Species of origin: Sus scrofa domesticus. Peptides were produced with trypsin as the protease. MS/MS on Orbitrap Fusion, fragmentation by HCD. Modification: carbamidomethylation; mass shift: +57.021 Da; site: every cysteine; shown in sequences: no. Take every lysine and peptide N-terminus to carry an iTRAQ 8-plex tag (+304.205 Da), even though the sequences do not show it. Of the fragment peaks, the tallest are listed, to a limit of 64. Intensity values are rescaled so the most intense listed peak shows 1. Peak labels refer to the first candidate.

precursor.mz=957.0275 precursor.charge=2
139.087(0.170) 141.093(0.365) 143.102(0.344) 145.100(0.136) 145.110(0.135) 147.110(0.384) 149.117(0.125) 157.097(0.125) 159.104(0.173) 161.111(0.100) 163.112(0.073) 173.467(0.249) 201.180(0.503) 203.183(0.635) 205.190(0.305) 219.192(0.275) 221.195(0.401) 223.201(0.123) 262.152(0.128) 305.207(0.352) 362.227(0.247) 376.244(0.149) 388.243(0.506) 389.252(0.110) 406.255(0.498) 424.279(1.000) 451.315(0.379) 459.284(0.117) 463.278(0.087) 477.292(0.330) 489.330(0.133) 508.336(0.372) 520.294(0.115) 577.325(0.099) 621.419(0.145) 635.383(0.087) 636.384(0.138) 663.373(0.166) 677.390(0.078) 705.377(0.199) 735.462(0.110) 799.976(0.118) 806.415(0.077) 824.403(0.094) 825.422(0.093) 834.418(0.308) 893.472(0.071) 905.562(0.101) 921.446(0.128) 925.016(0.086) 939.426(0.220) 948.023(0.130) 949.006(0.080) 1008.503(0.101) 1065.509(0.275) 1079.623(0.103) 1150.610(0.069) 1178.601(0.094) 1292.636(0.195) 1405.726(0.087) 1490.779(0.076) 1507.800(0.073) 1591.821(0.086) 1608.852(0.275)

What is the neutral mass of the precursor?
1912.040 Da, obtained as 2 × (m/z − 1.00728).

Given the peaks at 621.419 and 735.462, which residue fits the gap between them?
With a residue mass of 114.043, asparagine (N) matches the gap of 114.043.

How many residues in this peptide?
14 amino acid residues.

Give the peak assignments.
451.315,y1 +K
508.336,y2 +G
621.419,y3 +L
735.462,y4 +N
905.562,y6 +GL
1079.623,y8 +SS
1507.800,y13
406.255,b1 +T
463.278,b2 +G
520.294,b3 +G
577.325,b4 +G
705.377,b5 +Q
834.418,b6 +E
921.446,b7 +S
1008.503,b8 +S
1065.509,b9 +G
1178.601,b10 +L
1292.636,b11 +N
1405.726,b12 +L
1490.779,y13-NH3
948.023,p-H2O++

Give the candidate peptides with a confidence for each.
TGGGQESSGLNLGK (confident, 99%)